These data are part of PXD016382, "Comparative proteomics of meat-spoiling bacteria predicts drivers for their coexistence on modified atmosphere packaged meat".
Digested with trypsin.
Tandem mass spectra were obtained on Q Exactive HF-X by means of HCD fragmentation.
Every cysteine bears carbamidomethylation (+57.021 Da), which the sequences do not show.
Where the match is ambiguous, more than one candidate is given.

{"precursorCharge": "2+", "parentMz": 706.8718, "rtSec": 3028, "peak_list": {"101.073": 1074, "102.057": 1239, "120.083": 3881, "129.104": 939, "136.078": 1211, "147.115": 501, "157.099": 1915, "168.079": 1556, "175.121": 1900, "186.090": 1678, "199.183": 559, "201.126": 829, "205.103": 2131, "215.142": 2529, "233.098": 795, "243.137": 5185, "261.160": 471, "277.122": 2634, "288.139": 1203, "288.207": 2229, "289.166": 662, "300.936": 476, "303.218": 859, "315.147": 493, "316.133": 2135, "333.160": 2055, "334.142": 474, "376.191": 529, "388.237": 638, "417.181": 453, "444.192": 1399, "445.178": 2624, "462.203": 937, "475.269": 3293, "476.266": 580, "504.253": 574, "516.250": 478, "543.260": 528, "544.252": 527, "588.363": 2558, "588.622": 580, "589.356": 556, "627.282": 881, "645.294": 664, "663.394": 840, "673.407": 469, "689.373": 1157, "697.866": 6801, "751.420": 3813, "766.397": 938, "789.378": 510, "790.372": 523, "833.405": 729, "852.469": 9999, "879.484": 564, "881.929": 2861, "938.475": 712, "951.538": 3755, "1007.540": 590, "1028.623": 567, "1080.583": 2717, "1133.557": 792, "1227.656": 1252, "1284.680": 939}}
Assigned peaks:
101.073  a1+
102.057  imm. E
120.083  imm. F
136.078  imm. Y
168.079  b2-H2O+
175.121  y1+
186.090  b2+
201.126  internal-VT
277.122  internal-FE
289.166  y2+
315.147  b3-H2O+
316.133  b3-NH3+
333.160  b3+
334.142  internal-GFE
376.191  internal-FEV
388.237  y3+
444.192  b4-H2O+
445.178  b4-NH3+
462.203  b4+
475.269  y4+
543.260  b5-H2O+
544.252  b5-NH3+
645.294  b6-NH3+
697.866  prec-H2O++
751.420  y6+
852.469  y7+
938.475  b8+
951.538  y8+
1080.583  y9+
1227.656  y10+
1284.680  y11+
Best hit: QGFEVTYLSVNR (0.99)
Modified residues: none
Chemical formula: C63H97N17O20
Precursor mass error: +13.8 ppm
Bonds covered: 10 of 11
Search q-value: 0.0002
Protein match: Cysteine desulfurase family protein (RAK27_16265, A0AAW9JX89)
Taxon: Carnobacterium maltaromaticum
Measured neutral mass: 1411.729 Da